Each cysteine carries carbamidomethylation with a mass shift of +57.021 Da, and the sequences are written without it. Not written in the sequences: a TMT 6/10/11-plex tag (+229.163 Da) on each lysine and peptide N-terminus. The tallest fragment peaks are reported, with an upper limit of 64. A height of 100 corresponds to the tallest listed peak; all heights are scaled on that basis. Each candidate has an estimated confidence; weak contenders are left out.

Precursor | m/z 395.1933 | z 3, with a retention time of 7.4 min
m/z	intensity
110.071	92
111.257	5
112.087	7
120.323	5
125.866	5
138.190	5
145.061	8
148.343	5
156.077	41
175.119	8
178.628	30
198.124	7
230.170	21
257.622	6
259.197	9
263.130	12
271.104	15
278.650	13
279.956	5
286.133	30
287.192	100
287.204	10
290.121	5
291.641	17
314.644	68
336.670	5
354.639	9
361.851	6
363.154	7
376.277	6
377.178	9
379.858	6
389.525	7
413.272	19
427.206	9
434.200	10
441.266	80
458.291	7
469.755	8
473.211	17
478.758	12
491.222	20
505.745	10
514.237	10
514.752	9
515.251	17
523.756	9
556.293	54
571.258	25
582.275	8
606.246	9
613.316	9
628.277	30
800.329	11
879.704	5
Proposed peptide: GPGDGGSRDH (prob. 99%)
Mods: only the fixed ones; Chemical formula: C44[13C]4H75N16[15N]O18; Error: +0.0 ppm; Backbone bonds with an ion: 9 of 9; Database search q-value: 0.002; Species: Mus musculus; Residues the ladder does not order: none
What each peak is:
imm H: 110.07
imm R-NH3: 112.09
GS internal: 145.06
y1: 156.08
cleaved tag: 230.17
y4++: 257.62
a1: 259.20
y2: 271.10
y5++: 286.13
b1: 287.19
y6++: 314.64
y7-H2O++: 363.15
a3: 413.27
y3: 427.21
b3: 441.27
b9-H2O++: 505.75
y4: 514.24
b9++: 514.75
b4: 556.29
y5: 571.26
b5: 613.32
y6: 628.28
y8: 800.33

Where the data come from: Origin (species): Mus musculus. The sample: strain: C57BL/6N; sex: male and female mixed in TMT set. Proteolysis was carried out with trypsin. MS/MS on Orbitrap Exploris 240, fragmentation by HCD.